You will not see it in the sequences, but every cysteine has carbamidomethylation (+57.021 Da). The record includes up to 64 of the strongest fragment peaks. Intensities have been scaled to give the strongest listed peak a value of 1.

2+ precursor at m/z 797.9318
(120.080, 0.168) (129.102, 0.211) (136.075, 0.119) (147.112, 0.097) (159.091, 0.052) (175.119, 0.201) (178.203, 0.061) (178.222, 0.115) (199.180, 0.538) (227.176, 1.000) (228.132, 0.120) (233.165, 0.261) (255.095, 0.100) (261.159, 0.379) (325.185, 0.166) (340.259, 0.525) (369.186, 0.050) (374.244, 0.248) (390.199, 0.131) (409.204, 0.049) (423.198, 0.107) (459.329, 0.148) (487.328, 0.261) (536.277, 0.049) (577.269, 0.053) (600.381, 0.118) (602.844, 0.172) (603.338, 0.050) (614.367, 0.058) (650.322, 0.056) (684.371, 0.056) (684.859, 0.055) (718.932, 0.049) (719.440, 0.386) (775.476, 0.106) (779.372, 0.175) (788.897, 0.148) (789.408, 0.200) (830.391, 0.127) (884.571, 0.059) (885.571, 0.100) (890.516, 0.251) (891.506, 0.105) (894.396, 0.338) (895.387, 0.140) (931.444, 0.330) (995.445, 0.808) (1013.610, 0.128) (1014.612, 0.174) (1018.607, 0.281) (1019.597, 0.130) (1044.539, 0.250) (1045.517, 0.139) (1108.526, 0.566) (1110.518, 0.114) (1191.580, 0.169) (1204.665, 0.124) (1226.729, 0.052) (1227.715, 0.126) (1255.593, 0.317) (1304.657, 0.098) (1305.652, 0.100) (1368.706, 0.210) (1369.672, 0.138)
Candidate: LILFLTDENIM[Oxidation]TR 99%
Mods: oxidation on M11 | Theoretical neutral mass: 1593.8436 Da | Error: +3.4 ppm | Residues whose order the peaks leave open: M11-T12
Matched peaks: 120.080 (immonium F) | 175.119 (y1) | 199.180 (a2) | 227.176 (b2) | 228.132 (int NI) | 233.165 (int LF-CO) | 261.159 (int LF) | 340.259 (b3) | 374.244 (int ILF) | 423.198 (y3) | 459.329 (a4) | 487.328 (b4) | 536.277 (y4) | 650.322 (y5) | 779.372 (y6) | 789.408 (precursor-NH3²⁺) | 830.391 (y7-CH4SO) | 894.396 (y7) | 895.387 (y7 13C) | 931.444 (y8-CH4SO) | 995.445 (y8) | 1044.539 (y9-CH4SO) | 1108.526 (y9) | 1255.593 (y10)

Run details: The sample: run type: standard; material: synthetic tryptic peptide pool. The mass spectrometer used was Orbitrap Fusion ETD, with HCD as the fragmentation method. Source: synthetic peptides.